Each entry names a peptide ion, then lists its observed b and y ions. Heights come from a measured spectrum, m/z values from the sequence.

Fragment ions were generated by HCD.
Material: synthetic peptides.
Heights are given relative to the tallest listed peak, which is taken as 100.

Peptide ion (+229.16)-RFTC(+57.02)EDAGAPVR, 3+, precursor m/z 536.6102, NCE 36
175.12=67% [y1]  186.12=7% [y3²⁺]  193.64=8% [b1²⁺]  221.64=2% [y4²⁺]  267.17=1% [b2²⁺]  274.19=3% [y2]  317.70=4% [b3²⁺]  371.24=25% [y3]
386.27=3% [b1]  397.71=5% [b4²⁺]  442.28=10% [y4]  462.23=16% [b5²⁺]  499.30=54% [y5]  519.75=100% [b6²⁺]  555.27=13% [b7²⁺]  570.34=69% [y6]
583.78=67% [b8²⁺]  619.30=86% [b9²⁺]  634.39=3% [b3]  667.82=12% [b10²⁺]  685.36=32% [y7]  717.36=11% [b11²⁺]  814.41=11% [y8]  923.46=1% [b5]
974.44=5% [y9]  1038.49=5% [b6]  1075.48=4% [y10]  1166.55=5% [b8]  1222.55=3% [y11]  1237.58=12% [b9]

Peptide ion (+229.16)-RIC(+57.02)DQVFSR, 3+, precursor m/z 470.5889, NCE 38
175.12=39% [y1]  193.64=10% [b1²⁺]  205.11=3% [y3²⁺]  262.15=13% [y2]  330.20=5% [b3²⁺]  386.27=3% [b1]  387.71=100% [b4²⁺]  409.22=54% [y3]
451.74=63% [b5²⁺]  499.36=7% [b2]  501.27=29% [b6²⁺]  508.29=28% [y4]  574.81=15% [b7²⁺]  618.32=15% [b8²⁺]  636.35=36% [y5]  751.37=7% [y6]
774.41=7% [b4]  902.47=8% [b5]  911.40=5% [y7]  1001.54=3% [b6]  1024.49=3% [y8]

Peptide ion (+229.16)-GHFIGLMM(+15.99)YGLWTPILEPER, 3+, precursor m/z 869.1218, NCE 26
175.12=3% [y1]  371.22=11% [b5²⁺]  401.21=27% [y3]  427.24=21% [y7²⁺]  427.76=23% [b6²⁺]  477.77=7% [y8²⁺]  493.28=19% [b7²⁺]  530.26=10% [y4]
566.80=48% [b8²⁺]  571.32=6% [b3]  643.34=12% [y5]  648.33=23% [b9²⁺]  676.84=82% [b10²⁺]  684.40=11% [b4]  733.38=50% [b11²⁺]  741.42=9% [b5]
756.43=4% [y6]  826.42=21% [b12²⁺]  853.48=100% [y7]  876.94=32% [b13²⁺]  954.53=47% [y8]  985.55=9% [b7]  1140.60=37% [y9]  1253.69=8% [y10]
1310.71=11% [y11]  1465.75=5% [b11]  1473.77=6% [y12]

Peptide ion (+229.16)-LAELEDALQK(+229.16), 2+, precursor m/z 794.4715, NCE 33
343.25=83% [b1]  376.28=100% [y1]  504.33=68% [y2]  617.42=69% [y3]  785.46=94% [b5]  971.52=75% [b7]  1084.61=45% [b8]  1212.67=35% [b9]
1245.69=54% [y9]

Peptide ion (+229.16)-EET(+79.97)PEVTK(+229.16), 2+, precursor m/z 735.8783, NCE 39
359.21=43% [b1]  376.28=53% [y1]  477.32=39% [y2]  488.26=38% [b2]  576.39=28% [y3]  705.43=5% [y4]  802.49=100% [y5]

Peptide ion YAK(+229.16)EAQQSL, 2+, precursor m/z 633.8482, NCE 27
132.10=6% [y1]  219.13=21% [y2]  235.11=6% [b2]  347.19=37% [y3]  396.73=6% [b5²⁺]  460.76=23% [b6²⁺]  475.25=13% [y4]  524.78=100% [b7²⁺]
546.29=8% [y5]  568.30=77% [b8²⁺]  592.37=25% [b3]  721.41=25% [b4]  792.45=53% [b5]  920.50=83% [b6]  1032.59=6% [y7]  1048.56=9% [b7]

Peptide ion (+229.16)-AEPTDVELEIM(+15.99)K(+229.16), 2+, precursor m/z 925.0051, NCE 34
301.21=25% [b1]  376.28=24% [y1]  430.25=100% [b2]  523.31=11% [y2]  527.30=2% [b3]  628.35=6% [b4]  636.40=10% [y3]  710.38=1% [y10²⁺]
743.38=61% [b5]  765.44=7% [y4]  842.45=10% [b6]  878.52=9% [y5]  971.49=21% [b7]  1007.56=4% [y6]  1084.57=12% [b8]  1106.63=12% [y7]
1213.61=23% [b9]  1221.66=2% [y8]  1326.70=10% [b10]  1419.76=11% [y10]